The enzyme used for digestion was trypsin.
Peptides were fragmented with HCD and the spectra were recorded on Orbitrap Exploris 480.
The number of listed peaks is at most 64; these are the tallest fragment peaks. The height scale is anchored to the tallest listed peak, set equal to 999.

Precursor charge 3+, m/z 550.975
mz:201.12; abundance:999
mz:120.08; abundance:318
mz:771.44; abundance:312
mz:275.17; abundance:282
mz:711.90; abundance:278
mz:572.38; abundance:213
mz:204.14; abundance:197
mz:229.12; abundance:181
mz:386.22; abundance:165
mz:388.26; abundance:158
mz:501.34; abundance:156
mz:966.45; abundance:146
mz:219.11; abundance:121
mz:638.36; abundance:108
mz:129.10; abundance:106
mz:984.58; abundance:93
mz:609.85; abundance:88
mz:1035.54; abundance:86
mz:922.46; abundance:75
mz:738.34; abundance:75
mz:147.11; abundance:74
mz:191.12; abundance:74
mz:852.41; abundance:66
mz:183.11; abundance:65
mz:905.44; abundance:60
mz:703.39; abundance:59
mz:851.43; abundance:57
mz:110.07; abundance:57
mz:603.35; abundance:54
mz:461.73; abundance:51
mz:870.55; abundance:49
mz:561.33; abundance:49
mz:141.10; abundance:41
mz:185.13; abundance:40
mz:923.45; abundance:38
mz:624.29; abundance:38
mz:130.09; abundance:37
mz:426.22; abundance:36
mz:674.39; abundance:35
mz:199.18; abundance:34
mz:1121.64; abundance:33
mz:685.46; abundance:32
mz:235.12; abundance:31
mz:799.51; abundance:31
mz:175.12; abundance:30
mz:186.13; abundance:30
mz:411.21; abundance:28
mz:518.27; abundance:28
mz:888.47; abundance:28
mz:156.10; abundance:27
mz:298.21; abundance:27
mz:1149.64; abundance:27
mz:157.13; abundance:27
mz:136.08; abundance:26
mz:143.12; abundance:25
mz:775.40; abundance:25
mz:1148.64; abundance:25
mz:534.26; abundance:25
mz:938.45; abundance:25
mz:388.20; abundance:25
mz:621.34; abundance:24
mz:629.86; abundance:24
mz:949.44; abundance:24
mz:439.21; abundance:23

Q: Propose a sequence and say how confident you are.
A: DLFGPHNANIALIAGK, probability 0.99

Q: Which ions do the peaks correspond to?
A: Imm-H (110.07), Imm-F (120.08), y1-18 (129.10), y1-17 (130.09), y1 (147.11), int. IA-28 (157.13), int. IA (185.13), y2-18 (186.13), a2 (201.12), y2 (204.14), b2 (229.12), int. PH (235.12), y3 (275.17), int. IAL (298.21), y4 (388.26), int. FGPH (439.21), y5 (501.34), y11^2 (561.33), y6 (572.38), y12^2 (609.85), y13-17^2 (629.86), y13^2 (638.36), y7 (685.46), y14-17^2 (703.39), y14^2 (711.90), y8 (799.51), b8 (852.41), y9 (870.55), a9 (938.45), b9 (966.45), y10 (984.58), y11 (1121.64)

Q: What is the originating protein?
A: PhoH-like protein (C3Y92_13200, A0A4P6HPU5, Solidesulfovibrio carbinolicus), residues 21 to 36.

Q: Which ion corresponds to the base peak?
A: The peak at m/z 201.12 is a2: the first 2 residues (DL), charge 1+, minus CO.